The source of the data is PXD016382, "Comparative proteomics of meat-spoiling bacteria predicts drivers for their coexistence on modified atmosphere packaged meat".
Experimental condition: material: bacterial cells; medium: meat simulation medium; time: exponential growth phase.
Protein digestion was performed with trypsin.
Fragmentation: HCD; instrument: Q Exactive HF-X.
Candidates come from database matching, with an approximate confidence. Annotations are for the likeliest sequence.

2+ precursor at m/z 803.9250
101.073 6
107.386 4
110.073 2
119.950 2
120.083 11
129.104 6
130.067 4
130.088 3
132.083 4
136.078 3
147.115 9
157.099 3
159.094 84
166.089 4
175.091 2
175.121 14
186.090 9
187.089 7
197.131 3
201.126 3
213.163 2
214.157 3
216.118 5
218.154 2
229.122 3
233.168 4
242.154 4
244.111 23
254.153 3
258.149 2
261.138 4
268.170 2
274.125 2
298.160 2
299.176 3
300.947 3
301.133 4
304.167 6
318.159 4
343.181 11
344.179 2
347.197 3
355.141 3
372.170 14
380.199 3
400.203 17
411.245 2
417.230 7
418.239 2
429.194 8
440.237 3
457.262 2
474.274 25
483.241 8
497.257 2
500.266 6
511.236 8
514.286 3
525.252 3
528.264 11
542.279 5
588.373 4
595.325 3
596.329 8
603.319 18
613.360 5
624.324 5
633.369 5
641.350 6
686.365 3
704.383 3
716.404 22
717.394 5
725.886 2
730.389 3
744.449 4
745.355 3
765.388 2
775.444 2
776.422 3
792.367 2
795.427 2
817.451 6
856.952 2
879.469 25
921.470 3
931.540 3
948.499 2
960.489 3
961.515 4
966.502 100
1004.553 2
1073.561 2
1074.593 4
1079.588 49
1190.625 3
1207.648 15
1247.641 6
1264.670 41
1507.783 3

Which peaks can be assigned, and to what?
{"101.07": "Q immonium", "129.10": "a2", "136.08": "Y immonium", "157.10": "b2", "159.09": "W immonium", "175.12": "y1", "186.09": "internal-GQ", "201.13": "internal-IS", "214.16": "internal-QI-CO", "216.12": "internal-GW-CO", "242.15": "internal-QI", "244.11": "internal-GW", "299.18": "internal-GQI", "301.13": "internal-GWG", "304.17": "y2", "343.18": "b3", "372.17": "internal-WGQ", "400.20": "b4", "429.19": "internal-GWGQ", "440.24": "y7++", "474.27": "y4", "500.27": "a5", "511.24": "b5-NH3", "528.26": "b5", "595.33": "y10-H2O++", "603.32": "y5", "624.32": "b6-NH3", "641.35": "b6", "716.40": "y6", "725.89": "y12++", "879.47": "y7", "948.50": "y8-H2O", "966.50": "y8", "1079.59": "y9", "1190.63": "y10-NH3", "1207.65": "y10", "1247.64": "y11-NH3", "1264.67": "y11", "1507.78": "y13"}

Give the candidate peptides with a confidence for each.
1) VGWGQISYLEGLER (confident, 99%)

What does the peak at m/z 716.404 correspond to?
That peak, m/z 716.404, is y6: the last 6 residues (LEGLER), charge 1+.

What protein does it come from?
Penicillin-binding protein (CKN69_12160, A0A2R8A1Y5, Carnobacterium divergens), residues 361 to 374; number of other genes with the same peptide: 1.

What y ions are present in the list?
y1, y2, y4, y5, y6, y7, y8, y9, y10, y11, y12 and y13.